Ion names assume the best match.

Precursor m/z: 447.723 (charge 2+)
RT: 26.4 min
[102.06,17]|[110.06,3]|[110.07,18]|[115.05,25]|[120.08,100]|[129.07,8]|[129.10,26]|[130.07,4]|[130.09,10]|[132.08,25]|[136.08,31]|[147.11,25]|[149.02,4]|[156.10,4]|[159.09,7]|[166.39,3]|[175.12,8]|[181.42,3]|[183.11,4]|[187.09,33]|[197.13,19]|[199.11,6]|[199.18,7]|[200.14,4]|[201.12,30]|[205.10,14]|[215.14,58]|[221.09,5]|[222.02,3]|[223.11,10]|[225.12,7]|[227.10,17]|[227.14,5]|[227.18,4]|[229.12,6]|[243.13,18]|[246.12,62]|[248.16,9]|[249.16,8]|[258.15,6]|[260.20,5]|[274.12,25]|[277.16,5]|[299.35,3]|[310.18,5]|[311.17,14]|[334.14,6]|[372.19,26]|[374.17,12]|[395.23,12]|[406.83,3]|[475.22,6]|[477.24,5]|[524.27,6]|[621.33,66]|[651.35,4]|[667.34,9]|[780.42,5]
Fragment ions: 102.06 = imm. E, 120.08 = imm. F, 129.10 = y1-H2O, 130.09 = y1-NH3, 147.11 = y1, 159.09 = imm. W, 246.12 = a2, 248.16 = y2, 274.12 = b2, 311.17 = y5++, 374.17 = PEF internal, 395.23 = y3, 524.27 = y4, 621.33 = y5
Suggested sequence: SWPEFTK
Assignment confidence: confident, 98%
Modifications: none; Molecular formula: C43H59N9O12; Calculated monoisotopic mass: 893.4283 Da; Bond coverage: 5 of 6; Peptide ends: one end was not made by the enzyme

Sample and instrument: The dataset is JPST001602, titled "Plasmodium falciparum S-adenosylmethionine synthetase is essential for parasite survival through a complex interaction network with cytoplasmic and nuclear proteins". Experimental condition: organism: Plasmodium falciparum; strain: NF54; extract: streptavidin pull-down of biotinylated proteins; method: nanoLC-MS/MS Orbitrap Exploris 480 DDA positive mode. Digestion enzyme: trypsin. Ion dissociation was performed by HCD.